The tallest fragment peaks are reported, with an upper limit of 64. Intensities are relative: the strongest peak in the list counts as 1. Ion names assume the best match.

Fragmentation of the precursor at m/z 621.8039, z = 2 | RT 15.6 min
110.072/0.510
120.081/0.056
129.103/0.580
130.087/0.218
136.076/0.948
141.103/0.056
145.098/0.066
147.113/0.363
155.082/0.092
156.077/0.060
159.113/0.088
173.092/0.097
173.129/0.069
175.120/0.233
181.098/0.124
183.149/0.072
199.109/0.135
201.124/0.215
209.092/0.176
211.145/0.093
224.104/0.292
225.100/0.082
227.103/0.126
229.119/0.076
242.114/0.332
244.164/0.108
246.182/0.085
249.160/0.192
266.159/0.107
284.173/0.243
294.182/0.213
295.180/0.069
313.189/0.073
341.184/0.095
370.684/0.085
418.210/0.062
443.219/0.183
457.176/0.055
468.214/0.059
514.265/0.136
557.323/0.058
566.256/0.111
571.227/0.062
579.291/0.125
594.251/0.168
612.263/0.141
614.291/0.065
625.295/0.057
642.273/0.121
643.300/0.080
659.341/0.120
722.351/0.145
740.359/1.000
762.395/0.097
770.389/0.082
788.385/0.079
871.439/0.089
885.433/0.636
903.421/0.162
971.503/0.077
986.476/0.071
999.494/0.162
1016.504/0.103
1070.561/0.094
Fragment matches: 110.072: imm H; 129.103: y1-H2O; 130.087: y1-NH3; 136.076: imm Y; 147.113: y1; 183.149: internal PL-CO; 199.109: a2; 209.092: b2-H2O; 211.145: internal PL; 227.103: b2; 284.173: y2; 370.684: y6++; 514.265: y4; 594.251: internal PETEH; 625.295: y5-H2O; 643.300: y5; 722.351: y6-H2O; 740.359: y6; 903.421: y7; 1016.504: y8
Peptide: EPLYPETEHK [confident, 99%]
Chemical formula: C56H83N13O19; Calculated monoisotopic mass: 1241.5928 Da; Precursor mass error: +0.3 ppm; Intensity explained: 50%; Bonds covered: 7 of 9

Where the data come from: Proteins were proteolysed with trypsin. The method of fragmentation was HCD.